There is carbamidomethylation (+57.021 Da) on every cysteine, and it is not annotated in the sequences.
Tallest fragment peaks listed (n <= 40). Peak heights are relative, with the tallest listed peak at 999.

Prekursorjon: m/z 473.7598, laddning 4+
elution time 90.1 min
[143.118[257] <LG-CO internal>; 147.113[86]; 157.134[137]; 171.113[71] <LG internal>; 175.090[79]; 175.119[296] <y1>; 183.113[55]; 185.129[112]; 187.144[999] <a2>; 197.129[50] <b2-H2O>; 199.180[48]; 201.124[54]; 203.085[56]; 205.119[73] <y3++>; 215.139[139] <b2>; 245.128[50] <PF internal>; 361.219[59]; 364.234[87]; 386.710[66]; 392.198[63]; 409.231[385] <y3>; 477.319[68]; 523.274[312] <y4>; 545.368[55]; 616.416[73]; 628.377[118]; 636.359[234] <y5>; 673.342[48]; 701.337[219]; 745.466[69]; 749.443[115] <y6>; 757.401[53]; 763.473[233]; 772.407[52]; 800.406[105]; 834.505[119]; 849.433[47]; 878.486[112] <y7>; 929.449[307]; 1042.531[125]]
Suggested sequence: TLGNGRPFAVELLNPHR isolated at M+1, probability 85%; or another sequence or form, probability 15%
Mods: none | Calculated mass: 1890.0224 Da | Neutral mass: 1891.010 Da (M+1 peak)

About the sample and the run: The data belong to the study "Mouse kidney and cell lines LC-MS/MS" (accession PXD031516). Organism: Mus musculus. Sample details: genotype: wild type. Digestion of the proteins employed trypsin. Fragment ions were generated by HCD.